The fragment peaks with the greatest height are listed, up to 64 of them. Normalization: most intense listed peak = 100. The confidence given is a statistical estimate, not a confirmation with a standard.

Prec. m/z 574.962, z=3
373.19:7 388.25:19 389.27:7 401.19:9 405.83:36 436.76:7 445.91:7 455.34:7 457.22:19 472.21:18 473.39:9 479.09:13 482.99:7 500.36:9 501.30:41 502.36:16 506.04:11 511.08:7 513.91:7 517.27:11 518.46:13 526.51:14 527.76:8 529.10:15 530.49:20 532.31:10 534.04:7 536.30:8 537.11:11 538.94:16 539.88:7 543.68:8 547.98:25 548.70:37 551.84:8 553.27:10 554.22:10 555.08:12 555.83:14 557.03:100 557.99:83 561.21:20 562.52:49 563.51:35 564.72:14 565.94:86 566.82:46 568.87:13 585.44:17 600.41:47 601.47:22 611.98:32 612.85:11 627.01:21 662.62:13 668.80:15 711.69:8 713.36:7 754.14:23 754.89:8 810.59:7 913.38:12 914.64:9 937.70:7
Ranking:
* TDDFRYDPIVLSPGK [secure]
Chemical formula: C78H119N19O25; Intensity explained: 29%; Bond coverage: 7 of 14; Species: Hathewaya histolytica; Order taken from the database: T1-D2, D3-F4, R5-D7, S12-K15
Peak labels: 388.25 -> y4; 405.83 -> y8^2; 457.22 -> b7^2; 479.09 -> b4; 501.30 -> y5; 502.36 -> y5 isotope; 506.04 -> b8^2; 562.52 -> b9^2; 600.41 -> y6; 601.47 -> y6 isotope; 611.98 -> b10^2; 713.36 -> y7; 754.14 -> y13^2; 810.59 -> y8; 913.38 -> b7

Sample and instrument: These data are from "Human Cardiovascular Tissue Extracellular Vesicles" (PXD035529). Sample details: organism: Homo sapiens; material: carotid artery tissue extracellular vesicles. Enzyme: trypsin. Instrument: Orbitrap Fusion Lumos, CID. Expect fragment mass errors of up to 0.5 m/z.